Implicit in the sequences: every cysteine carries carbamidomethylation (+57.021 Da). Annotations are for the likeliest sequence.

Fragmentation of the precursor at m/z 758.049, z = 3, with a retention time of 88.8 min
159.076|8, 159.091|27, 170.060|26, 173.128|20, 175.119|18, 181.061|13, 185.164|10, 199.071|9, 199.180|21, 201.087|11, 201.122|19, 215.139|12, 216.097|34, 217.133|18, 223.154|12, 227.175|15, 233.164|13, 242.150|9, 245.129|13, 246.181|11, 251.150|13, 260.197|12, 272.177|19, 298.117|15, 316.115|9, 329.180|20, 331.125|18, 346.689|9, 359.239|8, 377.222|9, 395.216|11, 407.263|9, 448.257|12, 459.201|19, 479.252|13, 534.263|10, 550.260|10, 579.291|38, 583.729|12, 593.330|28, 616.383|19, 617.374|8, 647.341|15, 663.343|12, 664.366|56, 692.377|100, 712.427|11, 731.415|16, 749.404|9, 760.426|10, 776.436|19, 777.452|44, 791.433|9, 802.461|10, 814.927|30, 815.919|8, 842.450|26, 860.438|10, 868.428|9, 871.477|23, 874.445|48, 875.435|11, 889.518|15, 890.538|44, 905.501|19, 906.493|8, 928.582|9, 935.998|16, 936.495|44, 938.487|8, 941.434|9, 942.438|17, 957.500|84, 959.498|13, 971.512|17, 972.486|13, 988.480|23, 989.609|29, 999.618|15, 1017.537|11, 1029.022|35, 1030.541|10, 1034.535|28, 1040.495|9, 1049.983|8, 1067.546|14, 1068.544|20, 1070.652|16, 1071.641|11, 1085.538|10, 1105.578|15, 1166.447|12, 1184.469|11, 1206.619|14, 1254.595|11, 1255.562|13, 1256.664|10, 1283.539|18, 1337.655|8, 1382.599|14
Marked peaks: 260.197 = y_2+; 407.263 = y_3+; 593.330 = y_5+; 664.366 = y_6+; 777.452 = y_7+; 890.538 = y_8+; 989.609 = y_9+; 814.927 = y_16++; 871.477 = y_17++; 935.998 = y_18++; 971.512 = y_19++; 1029.022 = y_20++; 216.097 = b_2+; 331.125 = b_3+; 1184.469 = b_12+; 1283.539 = b_13+; 1382.599 = b_14+; 647.341 = y_6-NH3+; 760.426 = y_7-NH3+; 1070.652 = y_10-H2O+; 1071.641 = y_10-NH3+; 199.071 = b_2-NH3+; 1166.447 = b_12-H2O+; 242.150 = internal LAG; 316.115 = internal DAE
Matches: {"SQDAEIGDGTTSVVLLAGEFLK with a sodium ion in place of a proton (+21.982 Da); the site is not settled": "good, 90%"}
From protein: T-complex protein 1 subunit eta (A0A7M6UCQ1); Species: Nasonia vitripennis; Observed mass: 2271.125 Da

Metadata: Sampled organism(s): Nasonia vitripennis. The proteins underwent trypsin digestion. MS used: Q Exactive HF.